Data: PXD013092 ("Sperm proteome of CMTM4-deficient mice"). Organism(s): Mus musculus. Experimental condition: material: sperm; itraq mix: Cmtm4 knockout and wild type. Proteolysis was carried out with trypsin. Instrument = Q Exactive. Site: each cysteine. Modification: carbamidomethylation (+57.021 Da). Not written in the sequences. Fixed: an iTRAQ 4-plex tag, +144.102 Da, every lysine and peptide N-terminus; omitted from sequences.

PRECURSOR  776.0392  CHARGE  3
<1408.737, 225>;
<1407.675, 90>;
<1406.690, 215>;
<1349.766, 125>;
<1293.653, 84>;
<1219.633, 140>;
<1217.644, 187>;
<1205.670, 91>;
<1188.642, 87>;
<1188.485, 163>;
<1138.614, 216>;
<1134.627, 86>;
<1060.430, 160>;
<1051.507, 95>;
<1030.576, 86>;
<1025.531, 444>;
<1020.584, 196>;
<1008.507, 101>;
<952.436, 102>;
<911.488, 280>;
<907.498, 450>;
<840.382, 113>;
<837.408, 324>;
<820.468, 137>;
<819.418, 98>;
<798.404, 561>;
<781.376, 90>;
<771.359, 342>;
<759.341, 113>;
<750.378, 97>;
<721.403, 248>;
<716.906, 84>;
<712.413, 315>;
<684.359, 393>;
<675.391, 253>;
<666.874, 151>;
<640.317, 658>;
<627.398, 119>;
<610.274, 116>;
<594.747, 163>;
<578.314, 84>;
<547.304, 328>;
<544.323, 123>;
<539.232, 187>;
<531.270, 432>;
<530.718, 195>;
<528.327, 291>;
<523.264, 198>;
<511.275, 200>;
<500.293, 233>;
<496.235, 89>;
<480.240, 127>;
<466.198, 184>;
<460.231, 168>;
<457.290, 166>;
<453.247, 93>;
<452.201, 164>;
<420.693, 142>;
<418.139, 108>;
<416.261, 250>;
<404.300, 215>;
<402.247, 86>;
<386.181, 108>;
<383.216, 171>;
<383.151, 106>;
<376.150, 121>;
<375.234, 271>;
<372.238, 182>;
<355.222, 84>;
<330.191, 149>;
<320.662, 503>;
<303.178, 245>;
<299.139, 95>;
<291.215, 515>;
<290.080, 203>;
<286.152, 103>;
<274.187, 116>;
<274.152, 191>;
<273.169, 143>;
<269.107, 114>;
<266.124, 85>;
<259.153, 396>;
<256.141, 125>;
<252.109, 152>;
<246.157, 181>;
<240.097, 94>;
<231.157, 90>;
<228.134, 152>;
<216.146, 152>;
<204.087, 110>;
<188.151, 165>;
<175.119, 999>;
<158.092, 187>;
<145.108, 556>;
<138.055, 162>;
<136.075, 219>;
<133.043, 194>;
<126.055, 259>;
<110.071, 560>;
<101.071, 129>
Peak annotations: 175.119 y1, 303.178 y2, 416.261 y3, 547.304 y4, 274.152 y4^2, 684.359 y5, 798.404 y6, 911.488 y7, 1025.531 y8, 1138.614 y9, 246.157 b1, 383.216 b2, 511.275 b3, 256.141 b3^2, 640.317 b4, 320.662 b4^2, 771.359 b5, 386.181 b5^2, 466.198 b6^2, 1060.430 b7, 530.718 b7^2, 1188.485 b8, 594.747 b8^2, 158.092 y1-17, 286.152 y2-17, 781.376 y6-17, 1008.507 y8-17, 355.222 a2, 228.134 internal LN, 252.109 internal NH, 266.124 internal HQ, 269.107 internal HM, 290.080 internal CE, 383.151 internal NHM, 418.139 internal CEQ, 496.235 internal INHM, 101.071 imm. Q, 110.071 imm. H, 133.043 imm. C(cam), 145.108 intact tag
Top candidate: THQEMCEQLNINHMIQR
Confidence in the match: 0.99
Alternative assignments: none in contention
Modifications: only the fixed ones
Calculated mass: 2325.0898 Da
Precursor mass error: +2.6 ppm
Share of listed intensity explained: 49%
Bond coverage: 16 of 16
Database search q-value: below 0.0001
From protein: Ubiquitin conjugation factor E4 A (Ube4a, E9Q735)
Position in protein: 74-90
Precursor neutral mass: 2325.096 Da
Order not shown by the fragments: none